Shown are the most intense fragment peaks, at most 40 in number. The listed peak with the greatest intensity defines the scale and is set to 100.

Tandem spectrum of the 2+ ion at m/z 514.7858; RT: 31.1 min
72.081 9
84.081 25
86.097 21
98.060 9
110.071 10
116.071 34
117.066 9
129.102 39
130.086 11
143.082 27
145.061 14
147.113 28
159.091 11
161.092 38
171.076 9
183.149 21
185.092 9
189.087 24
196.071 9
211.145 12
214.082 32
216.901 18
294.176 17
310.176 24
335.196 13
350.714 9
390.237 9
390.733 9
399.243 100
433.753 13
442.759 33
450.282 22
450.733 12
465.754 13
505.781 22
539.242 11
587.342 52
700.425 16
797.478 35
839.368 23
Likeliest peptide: GSSPLHRFK - 0.99
Modifications: none
Calculated mass: 1027.5563 Da
Precursor mass error: +0.7 ppm
Intensity explained: 64%
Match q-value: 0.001
Species: Mus musculus
Neutral mass: 1027.557 Da
Explained peaks: 84.081 K-NH3 immonium | 86.097 L/I immonium | 110.071 H immonium | 117.066 a2 | 129.102 y1-H2O | 130.086 y1-NH3 | 145.061 b2 | 147.113 y1 | 183.149 internal-PL-CO | 185.092 internal-SP | 211.145 internal-PL | 214.082 b3-H2O | 350.714 y5²⁺ | 390.733 y6-NH3²⁺ | 399.243 y6²⁺ | 433.753 y7-H2O²⁺ | 442.759 y7²⁺ | 450.282 y3 | 505.781 parent-H2O²⁺ | 587.342 y4 | 700.425 y5 | 797.478 y6

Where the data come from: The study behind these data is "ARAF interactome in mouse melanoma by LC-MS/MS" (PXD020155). Origin (species): Mus musculus. Experimental condition: strain: NRAS-mutated mouse melanoma cells; material: cultured melanoma cells; medium: HAM F-12 with 10% fetal bovine serum; extract: anti-ARAF immunoprecipitation, on-bead tryptic digest. Digestion was done with trypsin. Instrument: Q Exactive HF-X; fragmentation: HCD.